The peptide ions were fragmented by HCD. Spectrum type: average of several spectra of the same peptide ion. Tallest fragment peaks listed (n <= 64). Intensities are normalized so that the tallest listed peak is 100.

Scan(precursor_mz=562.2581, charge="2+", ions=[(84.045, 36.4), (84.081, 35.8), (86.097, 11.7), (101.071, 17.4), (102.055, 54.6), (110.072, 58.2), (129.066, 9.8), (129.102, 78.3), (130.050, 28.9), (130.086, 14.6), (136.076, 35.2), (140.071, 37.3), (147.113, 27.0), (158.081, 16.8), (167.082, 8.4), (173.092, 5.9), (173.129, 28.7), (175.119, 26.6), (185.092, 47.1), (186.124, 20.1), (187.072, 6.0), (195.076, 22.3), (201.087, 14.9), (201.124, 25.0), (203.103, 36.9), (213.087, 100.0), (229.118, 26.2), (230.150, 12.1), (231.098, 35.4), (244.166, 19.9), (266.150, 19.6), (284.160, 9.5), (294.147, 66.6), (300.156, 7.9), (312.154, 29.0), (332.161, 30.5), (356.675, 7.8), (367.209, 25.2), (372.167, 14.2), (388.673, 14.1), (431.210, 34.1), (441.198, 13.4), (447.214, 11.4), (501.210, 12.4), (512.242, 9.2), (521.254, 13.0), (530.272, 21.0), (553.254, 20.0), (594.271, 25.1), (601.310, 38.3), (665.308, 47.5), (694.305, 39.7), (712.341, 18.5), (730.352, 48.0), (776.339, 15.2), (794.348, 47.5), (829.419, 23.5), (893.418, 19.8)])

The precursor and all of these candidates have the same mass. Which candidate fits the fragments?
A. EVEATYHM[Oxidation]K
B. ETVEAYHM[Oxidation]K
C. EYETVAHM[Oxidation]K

Result: B, ETVEAYHM[Oxidation]K. Count the b and y ions that match: 5 for A, 9 for B and 4 for C.

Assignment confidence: almost certain
Identified fragments:
- b(2)-H2O, 213.087
- y(1)-H2O, 129.102
- y(2), 294.147
- imm. H, 110.072
- a(1), 102.055
- y(6)-CH4SO, 730.352
- y(6), 794.348
- y(5), 665.308
- y(5)-CH4SO, 601.310
- a(2), 203.103
- imm. E-H2O, 84.045
- imm. K-NH3, 84.081
- b(2), 231.098
- imm. Y, 136.076
- y(3), 431.210
- b(3)-H2O, 312.154
- int TV-CO, 173.129
- y(1), 147.113
- int VE, 229.118
- y(3)-CH4SO, 367.209
- y(4), 594.271
- int TV, 201.124
- y(7)-CH4SO, 829.419
- y(4)-CH4SO, 530.272
- prec-H2O++, 553.254
- y(7), 893.418
- y(6)-H2O, 776.339
- int EA, 201.087
- y(1)-NH3, 130.086
- int AYH, 372.167
- y(6)-H2O++, 388.673
- b(4)-H2O, 441.198
- int EAYH, 501.210
- y(2)-CH4SO, 230.150
- y(7)++, 447.214
- int VEA, 300.156
- int EA-CO, 173.092